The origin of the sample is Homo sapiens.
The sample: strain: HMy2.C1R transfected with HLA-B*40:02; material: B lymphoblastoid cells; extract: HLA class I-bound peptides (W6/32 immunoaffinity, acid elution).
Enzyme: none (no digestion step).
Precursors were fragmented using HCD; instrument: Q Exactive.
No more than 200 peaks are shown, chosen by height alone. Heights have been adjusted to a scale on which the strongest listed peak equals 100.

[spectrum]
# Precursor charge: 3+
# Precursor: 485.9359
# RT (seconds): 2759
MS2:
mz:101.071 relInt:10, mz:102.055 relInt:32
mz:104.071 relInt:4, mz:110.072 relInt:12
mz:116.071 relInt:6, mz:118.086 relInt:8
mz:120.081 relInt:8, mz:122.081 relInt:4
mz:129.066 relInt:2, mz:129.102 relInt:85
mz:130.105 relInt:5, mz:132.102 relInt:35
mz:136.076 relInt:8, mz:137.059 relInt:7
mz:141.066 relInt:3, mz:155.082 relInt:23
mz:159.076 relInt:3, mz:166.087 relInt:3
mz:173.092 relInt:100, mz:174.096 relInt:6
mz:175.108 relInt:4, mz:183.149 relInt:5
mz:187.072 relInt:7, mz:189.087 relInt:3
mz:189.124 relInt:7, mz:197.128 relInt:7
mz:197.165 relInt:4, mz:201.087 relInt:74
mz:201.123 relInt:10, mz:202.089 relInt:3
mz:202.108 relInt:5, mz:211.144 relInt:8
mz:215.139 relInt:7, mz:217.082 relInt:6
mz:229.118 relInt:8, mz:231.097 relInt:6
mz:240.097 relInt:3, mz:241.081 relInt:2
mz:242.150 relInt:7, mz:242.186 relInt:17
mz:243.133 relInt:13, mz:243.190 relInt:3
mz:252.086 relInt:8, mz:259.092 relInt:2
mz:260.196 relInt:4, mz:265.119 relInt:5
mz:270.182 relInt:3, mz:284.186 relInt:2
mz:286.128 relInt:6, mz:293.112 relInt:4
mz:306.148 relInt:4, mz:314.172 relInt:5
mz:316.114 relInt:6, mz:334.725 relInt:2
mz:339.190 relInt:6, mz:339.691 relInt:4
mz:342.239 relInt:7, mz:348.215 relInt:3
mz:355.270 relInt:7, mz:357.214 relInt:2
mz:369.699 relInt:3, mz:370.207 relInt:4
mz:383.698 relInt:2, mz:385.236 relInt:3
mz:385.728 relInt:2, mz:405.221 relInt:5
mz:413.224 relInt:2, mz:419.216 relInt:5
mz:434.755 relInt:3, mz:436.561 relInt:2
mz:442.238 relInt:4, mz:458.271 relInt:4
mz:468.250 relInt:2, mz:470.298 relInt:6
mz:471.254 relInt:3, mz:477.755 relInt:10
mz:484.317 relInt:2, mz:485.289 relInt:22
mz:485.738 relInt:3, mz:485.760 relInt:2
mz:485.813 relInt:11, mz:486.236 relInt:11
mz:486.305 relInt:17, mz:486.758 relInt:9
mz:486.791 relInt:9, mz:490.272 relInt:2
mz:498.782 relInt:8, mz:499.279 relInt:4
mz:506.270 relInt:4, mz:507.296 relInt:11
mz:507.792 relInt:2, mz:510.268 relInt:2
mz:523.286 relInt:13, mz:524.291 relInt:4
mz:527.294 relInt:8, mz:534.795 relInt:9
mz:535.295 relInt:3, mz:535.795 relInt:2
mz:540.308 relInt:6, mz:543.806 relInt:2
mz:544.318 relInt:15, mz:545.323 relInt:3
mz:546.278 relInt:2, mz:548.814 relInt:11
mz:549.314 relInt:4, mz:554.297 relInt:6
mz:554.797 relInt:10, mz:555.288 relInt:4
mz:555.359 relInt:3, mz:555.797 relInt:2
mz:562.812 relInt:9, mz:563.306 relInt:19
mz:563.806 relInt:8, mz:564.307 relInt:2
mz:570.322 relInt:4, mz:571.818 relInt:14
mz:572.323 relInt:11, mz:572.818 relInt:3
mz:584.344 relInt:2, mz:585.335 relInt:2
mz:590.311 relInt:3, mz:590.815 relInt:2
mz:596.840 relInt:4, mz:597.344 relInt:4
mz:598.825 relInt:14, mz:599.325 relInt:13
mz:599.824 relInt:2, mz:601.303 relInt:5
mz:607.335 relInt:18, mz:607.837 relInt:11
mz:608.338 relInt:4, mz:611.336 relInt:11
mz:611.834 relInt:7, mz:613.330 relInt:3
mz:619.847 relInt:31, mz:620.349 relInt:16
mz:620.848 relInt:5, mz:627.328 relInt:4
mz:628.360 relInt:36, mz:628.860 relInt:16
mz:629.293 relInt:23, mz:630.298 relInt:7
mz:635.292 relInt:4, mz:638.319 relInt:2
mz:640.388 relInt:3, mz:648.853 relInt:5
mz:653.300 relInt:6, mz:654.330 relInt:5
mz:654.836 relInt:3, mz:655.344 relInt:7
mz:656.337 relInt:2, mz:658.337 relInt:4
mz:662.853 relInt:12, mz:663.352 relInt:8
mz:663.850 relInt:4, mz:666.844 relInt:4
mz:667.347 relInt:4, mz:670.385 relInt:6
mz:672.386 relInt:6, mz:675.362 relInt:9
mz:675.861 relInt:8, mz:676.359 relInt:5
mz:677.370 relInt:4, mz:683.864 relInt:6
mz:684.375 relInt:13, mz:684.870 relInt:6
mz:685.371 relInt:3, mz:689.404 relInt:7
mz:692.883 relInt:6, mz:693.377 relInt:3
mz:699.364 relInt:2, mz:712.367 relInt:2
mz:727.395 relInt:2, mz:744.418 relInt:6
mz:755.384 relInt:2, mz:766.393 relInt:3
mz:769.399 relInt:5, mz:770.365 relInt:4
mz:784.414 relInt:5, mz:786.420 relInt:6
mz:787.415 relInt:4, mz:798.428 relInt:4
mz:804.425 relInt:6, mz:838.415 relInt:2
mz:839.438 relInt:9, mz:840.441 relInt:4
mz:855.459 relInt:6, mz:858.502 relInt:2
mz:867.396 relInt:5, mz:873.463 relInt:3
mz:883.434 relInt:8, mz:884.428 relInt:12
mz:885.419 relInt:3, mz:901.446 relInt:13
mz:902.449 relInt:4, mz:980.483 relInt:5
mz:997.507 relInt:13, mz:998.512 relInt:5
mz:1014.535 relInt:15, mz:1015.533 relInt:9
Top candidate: AELKIDNQRQQL (confidence 99%)
Calculated monoisotopic mass: 1454.7841 Da
Mass error: +1.2 ppm
Explained intensity: 49%
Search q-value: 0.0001
From protein: Tropomodulin-3 (TMOD3, Q9NYL9)
Protein positions: 286-297
Species: Homo sapiens
Observed mass: 1454.786 Da
Order not shown by the fragments: none
Peak assignments: 101.071 -> immonium Q | 102.055 -> immonium E | 132.102 -> y1 | 173.092 -> a2 | 174.096 -> a2 13C | 201.087 -> b2 | 201.123 -> ID-CO internal | 202.089 -> b2 13C | 229.118 -> ID internal | 242.150 -> y2-H2O | 242.186 -> LK internal | 243.133 -> y2-NH3 | 243.190 -> LK internal 13C | 314.172 -> b3 | 355.270 -> LKI internal | 357.214 -> KID internal | 370.207 -> y3-H2O | 413.224 -> QRQ internal | 470.298 -> LKID internal | 471.254 -> KIDN internal | 527.294 -> y4-NH3 | 534.795 -> b9++ | 535.295 -> b9++ 13C | 535.795 -> b9++ 13C2 | 544.318 -> y4 | 545.323 -> y4 13C | 555.359 -> b5 | 562.812 -> y9-H2O++ | 563.306 -> y9-NH3++ | 563.806 -> y9-NH3++ 13C | 564.307 -> y9-NH3++ 13C2 | 571.818 -> y9++ | 572.323 -> y9++ 13C | 590.311 -> b10-NH3++ | 590.815 -> b10-NH3++ 13C | 598.825 -> b10++ | 599.325 -> b10++ 13C | 599.824 -> b10++ 13C2 | 619.847 -> y10-NH3++ | 620.349 -> y10-NH3++ 13C | 620.848 -> y10-NH3++ 13C2 | 628.360 -> y10++ | 628.860 -> y10++ 13C | 654.330 -> b11-NH3++ | 654.836 -> b11-NH3++ 13C | 655.344 -> y5-NH3 | 662.853 -> b11++ | 663.352 -> b11++ 13C | 663.850 -> b11++ 13C2 | 670.385 -> b6 | 672.386 -> y5 | 684.375 -> y11-NH3++ | 684.870 -> y11-NH3++ 13C | 685.371 -> y11-NH3++ 13C2 | 692.883 -> y11++ | 769.399 -> y6-NH3 | 784.414 -> b7 | 786.420 -> y6 | 883.434 -> y7-H2O | 884.428 -> y7-NH3 | 901.446 -> y7 | 902.449 -> y7 13C | 997.507 -> y8-NH3 | 998.512 -> y8-NH3 13C | 1014.535 -> y8 | 1015.533 -> y8 13C